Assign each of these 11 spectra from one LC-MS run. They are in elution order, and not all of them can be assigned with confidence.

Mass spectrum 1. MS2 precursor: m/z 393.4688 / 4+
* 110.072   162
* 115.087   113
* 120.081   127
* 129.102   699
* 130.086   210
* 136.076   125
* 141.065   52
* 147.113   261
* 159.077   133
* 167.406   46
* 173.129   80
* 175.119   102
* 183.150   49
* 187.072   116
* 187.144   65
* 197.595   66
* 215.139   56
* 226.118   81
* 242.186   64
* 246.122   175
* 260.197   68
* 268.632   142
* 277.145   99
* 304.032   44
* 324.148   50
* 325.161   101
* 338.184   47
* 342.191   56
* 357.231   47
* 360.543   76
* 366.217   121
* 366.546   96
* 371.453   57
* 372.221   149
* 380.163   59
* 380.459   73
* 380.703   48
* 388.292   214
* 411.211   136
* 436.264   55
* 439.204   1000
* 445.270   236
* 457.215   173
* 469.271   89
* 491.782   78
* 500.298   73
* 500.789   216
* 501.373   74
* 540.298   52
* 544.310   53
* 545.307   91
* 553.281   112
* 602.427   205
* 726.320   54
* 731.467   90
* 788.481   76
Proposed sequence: EGRNPQTGETIKIK
Certainty: almost certain
Elemental formula: C66H115N21O23 | Observed mass: 1569.846 Da
Peak assignments: y1-18 129.102; y1-17 130.086; y1 147.113; a2 159.077; b2 187.072; internal TI-28 187.144; internal TI 215.139; internal PQ 226.118; y2-18 242.186; y2 260.197; b5-18^2 268.632; b3-18 325.161; y6-18^2 357.231; y10^3 372.221; y3 388.292; y8-18^2 436.264; b4-18 439.204; y8^2 445.270; b4 457.215; y9-18^2 500.298; y9-17^2 500.789; y4 501.373; y5 602.427; y6 731.467; y7 788.481

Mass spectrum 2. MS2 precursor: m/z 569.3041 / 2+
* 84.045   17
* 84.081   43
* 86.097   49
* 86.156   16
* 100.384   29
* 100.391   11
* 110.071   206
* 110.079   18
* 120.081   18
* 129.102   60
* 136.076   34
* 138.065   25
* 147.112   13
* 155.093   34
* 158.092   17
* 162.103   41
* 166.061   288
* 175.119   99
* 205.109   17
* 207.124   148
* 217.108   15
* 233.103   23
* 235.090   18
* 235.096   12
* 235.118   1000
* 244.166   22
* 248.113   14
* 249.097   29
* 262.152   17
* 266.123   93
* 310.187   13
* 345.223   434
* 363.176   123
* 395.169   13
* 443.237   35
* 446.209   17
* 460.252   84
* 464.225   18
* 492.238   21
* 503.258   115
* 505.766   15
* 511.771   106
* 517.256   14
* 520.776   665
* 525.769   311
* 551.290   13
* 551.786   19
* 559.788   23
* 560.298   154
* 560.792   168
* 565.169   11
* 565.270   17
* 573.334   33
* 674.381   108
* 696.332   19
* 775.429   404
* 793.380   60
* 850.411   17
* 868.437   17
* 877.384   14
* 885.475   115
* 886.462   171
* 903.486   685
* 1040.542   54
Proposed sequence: unknown
Observed mass: 1136.594 Da

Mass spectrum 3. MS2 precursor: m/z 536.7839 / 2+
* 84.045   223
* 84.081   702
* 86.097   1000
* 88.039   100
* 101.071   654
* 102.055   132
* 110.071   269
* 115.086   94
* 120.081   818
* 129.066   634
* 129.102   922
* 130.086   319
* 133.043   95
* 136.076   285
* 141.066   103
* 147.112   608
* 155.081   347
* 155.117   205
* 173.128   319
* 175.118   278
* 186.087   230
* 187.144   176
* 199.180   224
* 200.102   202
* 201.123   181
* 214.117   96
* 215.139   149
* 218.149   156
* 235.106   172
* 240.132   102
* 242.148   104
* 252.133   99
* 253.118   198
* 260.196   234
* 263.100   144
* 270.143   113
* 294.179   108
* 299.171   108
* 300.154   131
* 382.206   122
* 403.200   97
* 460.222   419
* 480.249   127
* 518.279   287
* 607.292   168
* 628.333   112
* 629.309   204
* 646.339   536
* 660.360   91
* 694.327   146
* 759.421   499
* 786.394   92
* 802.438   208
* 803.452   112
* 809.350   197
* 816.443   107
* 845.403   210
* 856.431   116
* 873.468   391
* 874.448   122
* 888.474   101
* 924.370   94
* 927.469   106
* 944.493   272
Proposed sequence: GAANLQEELK
Certainty: almost certain
Elemental formula: C45H77N13O17 | Observed mass: 1071.553 Da
Peak assignments: E-18 immonium 84.045; K-17 immonium 84.081; L/I immonium 86.097; a2 101.071; E immonium 102.055; b2 129.066; y1-18 129.102; y1-17 130.086; y1 147.112; b3 200.102; y2 260.196; internal ANL 299.171; y4 518.279; y5-18 628.333; y5-17 629.309; y5 646.339; y6 759.421; y7-17 856.431; y7 873.468; y8-17 927.469; y8 944.493

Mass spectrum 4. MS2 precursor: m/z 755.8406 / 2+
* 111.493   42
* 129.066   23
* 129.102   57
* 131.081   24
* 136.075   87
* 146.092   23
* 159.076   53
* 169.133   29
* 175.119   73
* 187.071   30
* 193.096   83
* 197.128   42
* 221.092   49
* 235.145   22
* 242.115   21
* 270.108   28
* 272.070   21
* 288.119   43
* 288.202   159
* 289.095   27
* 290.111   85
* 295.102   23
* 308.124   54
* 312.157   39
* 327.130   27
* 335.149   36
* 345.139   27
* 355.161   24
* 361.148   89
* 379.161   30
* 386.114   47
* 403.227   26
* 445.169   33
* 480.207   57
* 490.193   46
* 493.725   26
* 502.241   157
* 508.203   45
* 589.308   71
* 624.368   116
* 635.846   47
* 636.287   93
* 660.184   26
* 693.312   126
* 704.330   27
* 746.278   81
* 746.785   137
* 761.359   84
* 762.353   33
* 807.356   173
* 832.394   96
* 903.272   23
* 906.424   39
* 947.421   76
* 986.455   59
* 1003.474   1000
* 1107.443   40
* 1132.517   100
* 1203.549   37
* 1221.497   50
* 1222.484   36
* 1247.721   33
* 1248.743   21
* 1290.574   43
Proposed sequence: unknown
Observed mass: 1509.667 Da

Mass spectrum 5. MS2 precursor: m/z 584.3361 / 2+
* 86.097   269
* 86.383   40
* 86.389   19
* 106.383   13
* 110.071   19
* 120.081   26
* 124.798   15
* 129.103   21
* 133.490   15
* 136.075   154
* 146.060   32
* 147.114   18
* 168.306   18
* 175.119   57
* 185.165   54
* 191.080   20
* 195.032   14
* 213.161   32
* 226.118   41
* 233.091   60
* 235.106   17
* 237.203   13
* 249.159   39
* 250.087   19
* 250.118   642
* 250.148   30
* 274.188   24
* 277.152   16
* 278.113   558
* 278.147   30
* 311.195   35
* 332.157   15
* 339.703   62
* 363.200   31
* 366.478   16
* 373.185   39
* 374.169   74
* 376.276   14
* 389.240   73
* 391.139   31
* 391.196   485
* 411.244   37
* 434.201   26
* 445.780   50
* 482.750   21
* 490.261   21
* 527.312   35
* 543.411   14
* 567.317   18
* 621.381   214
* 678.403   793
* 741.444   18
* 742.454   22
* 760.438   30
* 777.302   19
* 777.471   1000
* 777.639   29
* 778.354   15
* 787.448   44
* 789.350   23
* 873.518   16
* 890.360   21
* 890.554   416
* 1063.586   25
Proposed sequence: none found
Observed mass: 1166.658 Da

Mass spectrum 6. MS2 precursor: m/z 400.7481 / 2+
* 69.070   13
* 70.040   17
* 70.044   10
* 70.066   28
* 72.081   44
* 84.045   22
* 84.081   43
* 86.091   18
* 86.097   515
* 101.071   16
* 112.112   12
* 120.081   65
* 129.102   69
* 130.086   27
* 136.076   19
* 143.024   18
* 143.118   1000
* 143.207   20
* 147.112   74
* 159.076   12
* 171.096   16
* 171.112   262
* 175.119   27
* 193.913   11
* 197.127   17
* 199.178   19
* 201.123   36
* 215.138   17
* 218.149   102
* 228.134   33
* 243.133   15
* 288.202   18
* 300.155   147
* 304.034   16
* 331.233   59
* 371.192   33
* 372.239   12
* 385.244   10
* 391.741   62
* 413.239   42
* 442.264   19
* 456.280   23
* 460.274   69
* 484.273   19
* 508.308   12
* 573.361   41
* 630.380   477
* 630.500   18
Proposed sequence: GIGLELAK
Certainty: less likely
Could also be: GLGLEIAK [less likely]; GLGIEIAK [less likely]
Observed mass: 799.482 Da
Peak assignments (best match): E-18 immonium 84.045; K-17 immonium 84.081; L/I immonium 86.097; y1-18 129.102; y1-17 130.086; a2 143.118; y1 147.112; b2 171.112; y2-17 201.123; internal LE-28 215.138; y2 218.149; b3 228.134; internal LE 243.133; internal GLE 300.155; y3 331.233; y7^2 372.239; prec-18^2 391.741; internal IGLE 413.239; y4-18 442.264; y4 460.274; y5 573.361; y6 630.380

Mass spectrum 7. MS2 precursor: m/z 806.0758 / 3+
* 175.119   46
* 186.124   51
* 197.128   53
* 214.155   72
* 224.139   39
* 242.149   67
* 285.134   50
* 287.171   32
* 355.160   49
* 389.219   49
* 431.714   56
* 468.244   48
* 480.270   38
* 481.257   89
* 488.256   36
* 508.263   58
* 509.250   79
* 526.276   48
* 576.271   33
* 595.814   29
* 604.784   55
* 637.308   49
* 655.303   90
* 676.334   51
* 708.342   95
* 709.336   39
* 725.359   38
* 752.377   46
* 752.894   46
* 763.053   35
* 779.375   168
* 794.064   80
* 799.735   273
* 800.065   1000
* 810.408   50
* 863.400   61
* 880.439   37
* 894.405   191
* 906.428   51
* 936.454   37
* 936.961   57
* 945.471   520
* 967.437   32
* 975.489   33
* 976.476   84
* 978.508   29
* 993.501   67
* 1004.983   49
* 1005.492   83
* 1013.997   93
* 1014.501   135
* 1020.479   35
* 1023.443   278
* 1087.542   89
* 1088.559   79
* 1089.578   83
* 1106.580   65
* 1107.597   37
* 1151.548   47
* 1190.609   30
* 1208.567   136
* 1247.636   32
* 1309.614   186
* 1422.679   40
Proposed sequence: no peptide assigned
Observed mass: 2415.206 Da
Some peaks fit a peptide that may have been co-isolated: QLFHPEQLITGKEDAANNYAR (3+), giving y1 175.119; b2 242.149; b3 389.219; b4 526.276; y5 637.308; y6 708.342; b6 752.377; y7 779.375; y8 894.405; y9 1023.443; y10 1151.548; y11 1208.567; y12 1309.614

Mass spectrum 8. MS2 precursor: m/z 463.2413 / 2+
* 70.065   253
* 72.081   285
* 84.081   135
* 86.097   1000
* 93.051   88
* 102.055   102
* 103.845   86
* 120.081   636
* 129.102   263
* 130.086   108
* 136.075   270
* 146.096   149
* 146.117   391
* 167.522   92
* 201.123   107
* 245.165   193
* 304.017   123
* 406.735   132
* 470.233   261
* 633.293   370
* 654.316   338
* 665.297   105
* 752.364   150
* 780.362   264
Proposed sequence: unassigned
Observed mass: 924.468 Da

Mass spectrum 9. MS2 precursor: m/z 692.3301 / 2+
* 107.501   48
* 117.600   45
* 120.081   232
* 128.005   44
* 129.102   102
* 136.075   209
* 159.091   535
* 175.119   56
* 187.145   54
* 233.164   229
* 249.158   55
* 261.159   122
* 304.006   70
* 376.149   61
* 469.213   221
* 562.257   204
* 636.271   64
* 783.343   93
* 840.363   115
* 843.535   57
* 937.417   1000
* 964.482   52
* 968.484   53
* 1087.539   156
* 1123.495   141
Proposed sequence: FIWPGFSENMR
Certainty: almost certain
Elemental formula: C65H90N16O16S | Observed mass: 1382.646 Da
Peak assignments: F immonium 120.081; W immonium 159.091; y1 175.119; a2 233.164; b2 261.159; y8^2 469.213; y9^2 562.257; y5 636.271; y6 783.343; y7 840.363; y8 937.417; y9 1123.495

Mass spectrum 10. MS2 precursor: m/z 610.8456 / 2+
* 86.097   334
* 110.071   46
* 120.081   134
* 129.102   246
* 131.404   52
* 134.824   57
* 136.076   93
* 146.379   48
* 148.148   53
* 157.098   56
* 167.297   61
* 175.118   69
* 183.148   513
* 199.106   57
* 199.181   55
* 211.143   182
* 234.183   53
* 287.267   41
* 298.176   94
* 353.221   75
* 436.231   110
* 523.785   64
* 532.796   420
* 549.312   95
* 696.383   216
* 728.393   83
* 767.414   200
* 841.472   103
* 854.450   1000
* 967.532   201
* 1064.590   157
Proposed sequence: not identified
Observed mass: 1219.677 Da

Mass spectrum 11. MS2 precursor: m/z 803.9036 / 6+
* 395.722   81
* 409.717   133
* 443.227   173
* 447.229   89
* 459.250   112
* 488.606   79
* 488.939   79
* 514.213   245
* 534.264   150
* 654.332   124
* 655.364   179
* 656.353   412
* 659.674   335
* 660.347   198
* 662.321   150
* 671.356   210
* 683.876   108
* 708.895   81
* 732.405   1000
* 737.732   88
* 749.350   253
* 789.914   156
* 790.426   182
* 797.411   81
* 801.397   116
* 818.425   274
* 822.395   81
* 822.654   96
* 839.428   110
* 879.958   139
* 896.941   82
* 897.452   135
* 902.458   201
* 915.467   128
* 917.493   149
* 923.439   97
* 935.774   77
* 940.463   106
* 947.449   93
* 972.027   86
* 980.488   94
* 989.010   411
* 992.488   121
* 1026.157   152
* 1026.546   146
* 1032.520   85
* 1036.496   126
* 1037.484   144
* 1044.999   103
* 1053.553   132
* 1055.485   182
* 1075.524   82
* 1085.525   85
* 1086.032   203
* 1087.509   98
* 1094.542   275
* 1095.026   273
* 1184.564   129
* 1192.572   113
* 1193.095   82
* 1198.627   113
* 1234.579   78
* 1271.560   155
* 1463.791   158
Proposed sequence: unknown
Observed mass: 4817.378 Da

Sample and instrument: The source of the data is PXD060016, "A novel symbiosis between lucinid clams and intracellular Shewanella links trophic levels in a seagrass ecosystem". Gill proteins extracted in SDT buffer and digested with trypsin by FASP; 800 ng of peptides separated on a 75 cm C18 column with a 140 min gradient; Q Exactive HF data-dependent top-15 HCD acquisition. Experimental condition: organism: Loripes orbiculatus with symbionts (Candidatus Thiodiazotropha taylori, Shewanella sp.); material: gill tissue; setting: intertidal seagrass sediment. Digestion was done with trypsin. Fragmentation was carried out by HCD, with Q Exactive HF as the instrument.